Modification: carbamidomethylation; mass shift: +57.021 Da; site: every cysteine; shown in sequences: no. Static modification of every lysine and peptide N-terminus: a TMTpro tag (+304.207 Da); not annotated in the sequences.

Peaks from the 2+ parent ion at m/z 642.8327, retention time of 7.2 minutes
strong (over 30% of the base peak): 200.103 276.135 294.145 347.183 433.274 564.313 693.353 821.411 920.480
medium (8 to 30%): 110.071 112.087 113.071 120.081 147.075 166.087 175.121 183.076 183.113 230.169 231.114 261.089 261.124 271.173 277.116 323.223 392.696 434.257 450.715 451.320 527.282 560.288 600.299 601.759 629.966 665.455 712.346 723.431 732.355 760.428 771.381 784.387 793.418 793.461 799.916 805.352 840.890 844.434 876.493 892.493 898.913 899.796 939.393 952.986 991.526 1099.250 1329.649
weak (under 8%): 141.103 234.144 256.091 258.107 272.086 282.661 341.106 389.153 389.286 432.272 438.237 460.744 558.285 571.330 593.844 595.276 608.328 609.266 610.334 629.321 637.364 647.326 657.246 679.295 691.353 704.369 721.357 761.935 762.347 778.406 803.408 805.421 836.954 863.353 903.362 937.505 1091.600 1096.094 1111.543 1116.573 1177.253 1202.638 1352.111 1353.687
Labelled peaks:
166.087,y1
294.145,y2
721.357,y6
433.274,b1
564.313,b2
693.353,b3
821.411,b4
920.480,b5
991.526,b6
276.135,y2-H2O
277.116,y2-NH3
803.408,b4-H2O
793.418,a4
892.493,a5
120.081,imm F
Call: QMEQVAQF [confident, 99%]
Elemental formula: C50[13C]7H90N12[15N]2O17S; Calculated monoisotopic mass: 1283.6505 Da; Precursor error: +0.3 ppm; Share of listed intensity explained: 40%; Bonds covered: 7 of 7; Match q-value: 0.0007; From protein: Transgelin (TAGLN, Q01995); Location: 90-97; Taxon: Homo sapiens; Termini: one end was not made by the enzyme; Stretches of unproven order: none

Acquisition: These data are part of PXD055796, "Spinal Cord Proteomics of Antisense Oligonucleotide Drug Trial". Source organism: Homo sapiens. Experimental condition: run type: fraction series; material: spinal cord tissue; extract: high-pH reversed-phase peptide fraction; fraction: 58. The digest was prepared with trypsin. Tandem mass spectra were obtained on Orbitrap Astral by means of HCD fragmentation.